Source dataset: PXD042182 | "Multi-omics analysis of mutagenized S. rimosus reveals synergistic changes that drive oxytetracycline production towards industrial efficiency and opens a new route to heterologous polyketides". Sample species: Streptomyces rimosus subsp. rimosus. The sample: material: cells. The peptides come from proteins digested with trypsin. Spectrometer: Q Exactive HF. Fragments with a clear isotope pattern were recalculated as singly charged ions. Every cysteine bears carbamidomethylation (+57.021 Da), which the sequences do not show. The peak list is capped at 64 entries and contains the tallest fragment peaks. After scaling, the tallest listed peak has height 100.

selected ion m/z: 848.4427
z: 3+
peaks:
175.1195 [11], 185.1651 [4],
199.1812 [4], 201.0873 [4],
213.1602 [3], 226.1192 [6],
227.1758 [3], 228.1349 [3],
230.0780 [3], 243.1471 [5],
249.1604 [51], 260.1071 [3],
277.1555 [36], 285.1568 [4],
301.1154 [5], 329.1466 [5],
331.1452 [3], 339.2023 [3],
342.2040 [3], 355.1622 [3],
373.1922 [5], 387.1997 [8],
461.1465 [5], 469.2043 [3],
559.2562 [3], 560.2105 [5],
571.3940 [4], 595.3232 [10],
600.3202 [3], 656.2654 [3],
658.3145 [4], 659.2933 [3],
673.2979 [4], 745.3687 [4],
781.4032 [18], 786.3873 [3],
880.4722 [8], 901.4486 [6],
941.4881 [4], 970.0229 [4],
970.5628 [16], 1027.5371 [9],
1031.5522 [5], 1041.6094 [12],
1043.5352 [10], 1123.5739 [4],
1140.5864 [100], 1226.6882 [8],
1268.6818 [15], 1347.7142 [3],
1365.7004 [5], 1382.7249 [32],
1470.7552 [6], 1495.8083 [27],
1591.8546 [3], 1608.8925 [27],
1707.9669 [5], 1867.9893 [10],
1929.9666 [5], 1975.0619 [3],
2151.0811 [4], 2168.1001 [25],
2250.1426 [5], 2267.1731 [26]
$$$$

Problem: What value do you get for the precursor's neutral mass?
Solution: Taking the proton mass 1.00728 off the m/z and then multiplying by 3 gives 2542.306 Da.

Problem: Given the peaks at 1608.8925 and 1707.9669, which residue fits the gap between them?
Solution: For a gap of 99.0744, the match is valine (V), with residue mass 99.0684.

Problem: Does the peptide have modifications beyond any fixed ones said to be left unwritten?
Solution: No modification to report.

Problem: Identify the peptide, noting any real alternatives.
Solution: YLVNDACVLLNKPYVWGSIYR - firm, 99%

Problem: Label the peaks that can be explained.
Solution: y(1) = 175.1195; y(5) = 595.3232; y(6) = 781.4032; y(7) = 880.4722; y(8) = 1043.5352; y(9) = 1140.5864; y(10) = 1268.6818; y(11) = 1382.7249; y(12) = 1495.8083; y(13) = 1608.8925; y(14) = 1707.9669; y(15) = 1867.9893; y(16)^2 = 970.0229; y(17)^2 = 1027.5371; y(18) = 2168.1001; y(19) = 2267.1731; b(2) = 277.1555; y(11)-NH3 = 1365.7004; y(13)-NH3 = 1591.8546; y(18)-NH3 = 2151.0811; y(19)-NH3 = 2250.1426; a(2) = 249.1604; internal LV-CO = 185.1651; internal LL-CO = 199.1812; internal LV = 213.1602; internal LL = 227.1758; internal LN = 228.1349; internal ND = 230.0780; internal NK = 243.1471; internal CV = 260.1071; internal NDA = 301.1154; internal VND = 329.1466; internal ACV = 331.1452; internal CVL = 373.1922; internal NDAC = 461.1465

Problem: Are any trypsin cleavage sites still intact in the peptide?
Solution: Count: 0.

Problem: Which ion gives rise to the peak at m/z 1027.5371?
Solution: The ion y(17)^2 gives the peak at m/z 1027.5371; it corresponds to the last 17 residues (DACVLLNKPYVWGSIYR), charge 2+.